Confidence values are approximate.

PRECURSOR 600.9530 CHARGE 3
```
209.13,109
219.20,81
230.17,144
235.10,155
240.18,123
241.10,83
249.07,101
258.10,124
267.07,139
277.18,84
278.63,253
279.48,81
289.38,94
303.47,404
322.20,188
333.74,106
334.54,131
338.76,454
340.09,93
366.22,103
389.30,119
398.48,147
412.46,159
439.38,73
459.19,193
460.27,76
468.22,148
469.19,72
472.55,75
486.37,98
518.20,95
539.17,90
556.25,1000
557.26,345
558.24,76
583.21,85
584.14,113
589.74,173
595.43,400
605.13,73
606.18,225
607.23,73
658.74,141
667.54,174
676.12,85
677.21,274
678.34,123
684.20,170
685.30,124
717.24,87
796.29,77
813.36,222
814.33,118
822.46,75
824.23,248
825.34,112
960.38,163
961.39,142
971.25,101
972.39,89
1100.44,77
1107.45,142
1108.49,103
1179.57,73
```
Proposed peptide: QEVEHAFFEQPHFR - 99%
Elemental formula: C83H113N23O23
Monoisotopic mass: 1799.8380 Da
Mass error: -0.4 ppm
Intensity explained: 53%
Backbone bonds with an ion: 10 of 13
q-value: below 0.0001
Protein match: Cyclo(L-leucyl-L-leucyl) synthase (yvmC, O34351)
Precursor neutral mass: 1799.837 Da
Residues whose order the peaks leave open: Q1-E2, V3-E4, F13-R14
Fragment matches: 230.17 (y3++ or a2), 258.10 (b2), 278.63 (y4++), 322.20 (y2), 338.76 (b6-H2O++), 340.09 (b3-NH3), 439.38 (y10+++), 459.19 (y3), 460.27 (y3 M+1), 468.22 (b4-H2O), 556.25 (y4), 557.26 (y4 M+1), 589.74 (y9++), 605.13 (b5-H2O), 606.18 (b5-NH3), 607.23 (b5-NH3 M+1), 658.74 (y10++), 677.21 (b6-NH3), 678.34 (b6-NH3 M+1), 684.20 (y5), 796.29 (y6-NH3), 813.36 (y6), 814.33 (y6 M+1), 960.38 (y7), 1100.44 (b9-NH3), 1107.45 (y8), 1108.49 (y8 M+1)

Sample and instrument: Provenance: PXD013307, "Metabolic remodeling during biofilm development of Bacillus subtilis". Organism of origin: Bacillus subtilis subsp. subtilis NCIB 3610 = ATCC 6051 = DSM 10. Sample conditions: strain: NCIB 3610; material: pellicle biofilm cells; time: 32 h. Proteolytic enzyme: trypsin. Fragmented using HCD. Fragments were measured at unit resolution, so match them within 0.5 m/z.